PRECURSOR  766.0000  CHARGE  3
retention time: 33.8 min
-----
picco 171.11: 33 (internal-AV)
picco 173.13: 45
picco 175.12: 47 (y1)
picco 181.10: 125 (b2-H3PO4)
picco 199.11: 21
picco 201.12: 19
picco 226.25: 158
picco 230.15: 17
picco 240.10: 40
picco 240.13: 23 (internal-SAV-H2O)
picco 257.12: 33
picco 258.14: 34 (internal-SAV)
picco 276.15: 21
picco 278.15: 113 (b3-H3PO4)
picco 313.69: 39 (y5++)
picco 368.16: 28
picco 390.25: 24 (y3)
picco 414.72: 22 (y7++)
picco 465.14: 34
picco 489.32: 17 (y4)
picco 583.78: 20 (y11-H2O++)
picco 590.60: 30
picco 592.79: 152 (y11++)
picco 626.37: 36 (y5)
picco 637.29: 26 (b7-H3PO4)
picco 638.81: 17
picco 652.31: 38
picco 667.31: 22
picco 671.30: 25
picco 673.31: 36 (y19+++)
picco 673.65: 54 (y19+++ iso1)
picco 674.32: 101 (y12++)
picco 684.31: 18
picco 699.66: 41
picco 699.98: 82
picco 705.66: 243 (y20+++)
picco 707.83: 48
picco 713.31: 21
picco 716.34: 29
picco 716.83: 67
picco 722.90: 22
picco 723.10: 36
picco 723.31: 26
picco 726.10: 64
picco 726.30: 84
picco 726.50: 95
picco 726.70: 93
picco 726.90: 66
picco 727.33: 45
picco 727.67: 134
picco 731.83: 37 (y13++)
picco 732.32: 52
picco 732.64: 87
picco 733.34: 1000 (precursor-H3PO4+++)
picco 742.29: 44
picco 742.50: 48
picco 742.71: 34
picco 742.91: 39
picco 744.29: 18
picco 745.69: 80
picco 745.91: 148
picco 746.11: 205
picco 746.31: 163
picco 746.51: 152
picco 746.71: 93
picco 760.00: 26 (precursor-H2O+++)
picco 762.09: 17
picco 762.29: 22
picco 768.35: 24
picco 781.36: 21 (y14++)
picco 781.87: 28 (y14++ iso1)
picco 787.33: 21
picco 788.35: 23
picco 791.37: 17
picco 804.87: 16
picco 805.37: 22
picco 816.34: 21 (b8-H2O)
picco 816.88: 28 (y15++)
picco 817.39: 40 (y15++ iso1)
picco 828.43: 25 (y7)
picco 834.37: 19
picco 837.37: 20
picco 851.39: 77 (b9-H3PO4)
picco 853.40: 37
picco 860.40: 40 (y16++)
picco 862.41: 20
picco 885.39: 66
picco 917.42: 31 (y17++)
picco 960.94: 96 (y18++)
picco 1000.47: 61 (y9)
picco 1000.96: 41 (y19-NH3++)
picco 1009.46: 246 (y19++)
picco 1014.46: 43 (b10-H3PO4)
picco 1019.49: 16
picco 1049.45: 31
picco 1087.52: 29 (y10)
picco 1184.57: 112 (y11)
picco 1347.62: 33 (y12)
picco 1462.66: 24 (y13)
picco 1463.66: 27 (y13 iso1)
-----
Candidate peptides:
- T[+79.9663]PPSNSAVDYPSGDSDHVSKR: 0.99
Modified residues: phosphorylation on T1 | Theoretical neutral mass: 2294.9805 Da | Mass error: -1.0 ppm | Precursor neutral mass: 2294.978 Da | Stretches of unproven order: G13-D14, S15-D16, S19-K20

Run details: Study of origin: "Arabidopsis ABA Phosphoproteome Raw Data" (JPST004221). Species of origin: Arabidopsis thaliana. Sample conditions: strain: Col-0; genotype: wild type; material: root; treatment: abscisic acid (ABA); dose: 50 µM; time: 0 min; extract: phosphopeptide enrichment (HAMMOC). Proteins were proteolysed with trypsin. Acquired on Q Exactive with HCD.